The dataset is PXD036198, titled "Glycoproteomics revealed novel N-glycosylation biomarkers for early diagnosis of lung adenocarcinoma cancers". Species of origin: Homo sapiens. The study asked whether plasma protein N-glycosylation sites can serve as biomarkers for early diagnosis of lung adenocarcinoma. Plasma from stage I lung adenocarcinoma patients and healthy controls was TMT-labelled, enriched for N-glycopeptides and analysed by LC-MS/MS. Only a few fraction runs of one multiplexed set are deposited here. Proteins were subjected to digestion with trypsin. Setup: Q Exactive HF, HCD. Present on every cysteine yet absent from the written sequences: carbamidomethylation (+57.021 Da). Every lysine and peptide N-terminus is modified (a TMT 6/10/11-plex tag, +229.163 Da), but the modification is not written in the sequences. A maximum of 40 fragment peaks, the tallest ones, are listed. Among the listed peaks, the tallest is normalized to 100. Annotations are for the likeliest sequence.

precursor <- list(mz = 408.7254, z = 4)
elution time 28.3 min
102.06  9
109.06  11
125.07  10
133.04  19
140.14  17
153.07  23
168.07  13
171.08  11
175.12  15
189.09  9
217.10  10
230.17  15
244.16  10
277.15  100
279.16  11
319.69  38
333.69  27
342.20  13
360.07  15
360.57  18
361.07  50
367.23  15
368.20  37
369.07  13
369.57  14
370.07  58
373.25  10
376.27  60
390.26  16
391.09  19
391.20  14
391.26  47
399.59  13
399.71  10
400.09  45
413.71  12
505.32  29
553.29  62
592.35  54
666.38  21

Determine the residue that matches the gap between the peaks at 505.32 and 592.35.
The step is 87.03; serine (S) has residue mass 87.03 and matches it.

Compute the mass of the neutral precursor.
Result 1630.872 Da; calc: (m/z − 1.00728) × 4.

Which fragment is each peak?
y1+ 376.27, y2+ 505.32, y3+ 592.35, b1+ 367.23, b3+ 553.29, b3++ 277.15, b4+ 666.38, b4++ 333.69, b5++ 413.71, y2-H2O++ 244.16, immonium E 102.06, immonium C(cam) 133.04, cleaved tag 230.17

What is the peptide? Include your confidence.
{"HADICTLSEK": "99%"}

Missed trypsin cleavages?
No missed sites.

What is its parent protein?
Albumin (ALB, P02768), residues 534 to 543.

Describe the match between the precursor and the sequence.
-1.8 ppm, based on a calculated m/z of 408.7261.

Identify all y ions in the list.
y1, y2 and y3.